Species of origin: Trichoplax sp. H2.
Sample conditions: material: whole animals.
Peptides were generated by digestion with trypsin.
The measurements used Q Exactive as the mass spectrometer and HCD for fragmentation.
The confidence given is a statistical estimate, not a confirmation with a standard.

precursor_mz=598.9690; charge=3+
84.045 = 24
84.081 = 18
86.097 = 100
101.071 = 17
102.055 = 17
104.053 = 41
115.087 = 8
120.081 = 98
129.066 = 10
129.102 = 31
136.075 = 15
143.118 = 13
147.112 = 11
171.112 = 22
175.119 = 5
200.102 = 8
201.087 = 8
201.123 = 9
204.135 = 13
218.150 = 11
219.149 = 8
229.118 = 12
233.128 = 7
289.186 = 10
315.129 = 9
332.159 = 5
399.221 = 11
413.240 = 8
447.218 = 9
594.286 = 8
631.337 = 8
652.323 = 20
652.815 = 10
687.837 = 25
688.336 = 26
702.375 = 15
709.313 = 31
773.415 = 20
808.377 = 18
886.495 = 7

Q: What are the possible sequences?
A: VAVEIAEQFVDFNEGK
P(correct): 99%
Lower-ranked matches: none

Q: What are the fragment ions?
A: 147.112 (y1); 204.135 (y2); 447.218 (y4); 594.286 (y5); 709.313 (y6); 808.377 (y7); 171.112 (b2); 399.221 (b4); 129.102 (y1-H2O); 143.118 (a2); 201.087 (internal AE); 201.123 (internal VE-CO); 229.118 (internal VE); 413.240 (internal AVEI); 84.045 (imm E-H2O); 84.081 (imm K-NH3); 86.097 (imm L/I); 101.071 (imm Q); 102.055 (imm E); 120.081 (imm F)

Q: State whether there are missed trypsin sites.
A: Zero.

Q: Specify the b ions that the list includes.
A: b2 and b4.

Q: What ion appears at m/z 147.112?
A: m/z 147.112: y1, the last residue (K), charge 1+.